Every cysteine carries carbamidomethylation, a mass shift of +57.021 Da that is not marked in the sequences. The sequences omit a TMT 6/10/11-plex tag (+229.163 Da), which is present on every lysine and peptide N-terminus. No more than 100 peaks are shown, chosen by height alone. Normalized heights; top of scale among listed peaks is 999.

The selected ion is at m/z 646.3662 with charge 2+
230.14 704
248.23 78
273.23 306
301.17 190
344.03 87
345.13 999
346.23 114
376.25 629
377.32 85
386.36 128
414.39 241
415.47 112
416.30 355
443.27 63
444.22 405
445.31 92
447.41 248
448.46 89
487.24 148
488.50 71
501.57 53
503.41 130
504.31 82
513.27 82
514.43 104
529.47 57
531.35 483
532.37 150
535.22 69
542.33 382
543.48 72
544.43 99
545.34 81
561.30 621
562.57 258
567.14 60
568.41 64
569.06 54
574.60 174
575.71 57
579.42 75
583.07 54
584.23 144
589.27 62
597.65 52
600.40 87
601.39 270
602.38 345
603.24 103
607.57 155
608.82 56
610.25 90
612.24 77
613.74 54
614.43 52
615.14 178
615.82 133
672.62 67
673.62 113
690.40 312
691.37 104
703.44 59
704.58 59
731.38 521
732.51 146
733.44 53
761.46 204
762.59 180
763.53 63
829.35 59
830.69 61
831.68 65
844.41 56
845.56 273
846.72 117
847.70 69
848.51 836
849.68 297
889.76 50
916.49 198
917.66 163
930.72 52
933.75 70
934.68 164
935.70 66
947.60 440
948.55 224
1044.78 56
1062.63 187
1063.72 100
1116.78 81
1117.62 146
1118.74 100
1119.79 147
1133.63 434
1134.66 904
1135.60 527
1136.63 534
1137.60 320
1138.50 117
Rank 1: DVSAENAK
Est. probability: 99%
Modified residues: only the fixed ones
Theoretical neutral mass: 1290.7185 Da
Precursor error: -0.5 ppm
Matched intensity: 45%
Precursor neutral mass: 1290.718 Da
Residues whose order the peaks leave open: none
What each peak is: 345.13 = b1, 376.25 = y1, 377.32 = y1 iso1, 416.30 = a2, 444.22 = b2, 445.31 = b2 iso1, 447.41 = y2, 448.46 = y2 iso1, 503.41 = a3, 513.27 = b3-H2O, 531.35 = b3, 532.37 = b3 iso1, 561.30 = y3, 602.38 = b4, 603.24 = b4 iso1, 690.40 = y4, 691.37 = y4 iso1, 703.44 = a5, 731.38 = b5, 732.51 = b5 iso1, 761.46 = y5, 845.56 = b6, 846.72 = b6 iso1, 848.51 = y6, 849.68 = y6 iso1, 916.49 = b7, 947.60 = y7, 948.55 = y7 iso1

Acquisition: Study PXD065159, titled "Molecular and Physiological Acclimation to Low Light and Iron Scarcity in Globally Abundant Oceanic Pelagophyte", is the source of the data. The analysed material came from Pelagomonas calceolata. Sample details: strain: CCMP1756; material: cells; medium: Aquil synthetic seawater; mixed conditions: iron replete, deplete and resupply at high and low light, day and night, plus pooled reference; fraction: 10. Enzymatic digestion was performed using trypsin. MS/MS on LTQ Orbitrap Velos, fragmentation by CID. Expect fragment mass errors of up to 0.5 m/z.